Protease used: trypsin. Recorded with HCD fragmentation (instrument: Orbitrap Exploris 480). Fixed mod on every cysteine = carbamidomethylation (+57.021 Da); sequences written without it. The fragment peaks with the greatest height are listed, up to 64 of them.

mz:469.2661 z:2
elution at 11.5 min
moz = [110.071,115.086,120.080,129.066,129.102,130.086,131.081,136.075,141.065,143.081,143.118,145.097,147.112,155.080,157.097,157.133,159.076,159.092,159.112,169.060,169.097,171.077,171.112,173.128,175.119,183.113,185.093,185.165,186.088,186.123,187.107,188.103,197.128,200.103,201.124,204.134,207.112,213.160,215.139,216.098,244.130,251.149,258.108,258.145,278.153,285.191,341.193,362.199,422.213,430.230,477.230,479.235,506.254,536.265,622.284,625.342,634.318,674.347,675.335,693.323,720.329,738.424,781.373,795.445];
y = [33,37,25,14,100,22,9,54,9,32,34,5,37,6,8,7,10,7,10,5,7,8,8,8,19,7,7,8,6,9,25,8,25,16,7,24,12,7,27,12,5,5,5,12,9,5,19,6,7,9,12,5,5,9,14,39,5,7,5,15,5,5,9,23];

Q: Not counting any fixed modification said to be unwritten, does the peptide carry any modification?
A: None to report.

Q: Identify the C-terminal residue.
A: K, lysine.

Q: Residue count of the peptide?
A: Residues: 10.

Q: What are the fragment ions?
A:
* 129.10 = y1-H2O
* 625.34 = y6
* 147.11 = y1
* 115.09 = a2
* 110.07 = Imm-H
* 143.08 = b2
* 187.11 = y2-NH3
* 204.13 = y2
* 795.45 = y8
* 130.09 = y1-NH3
* 341.19 = y3
* 200.10 = b3
* 186.12 = y2-H2O
* 422.21 = internal-GNIH
* 738.42 = y7

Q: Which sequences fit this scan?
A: AAGIGNIHGK
P(correct): 0.99

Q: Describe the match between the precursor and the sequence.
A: m/z (calc) = 469.2643; error = +3.8 ppm.

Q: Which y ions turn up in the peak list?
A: y1, y2, y3, y6, y7 and y8.

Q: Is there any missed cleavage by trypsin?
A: Count: 0.

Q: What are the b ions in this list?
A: b2 and b3.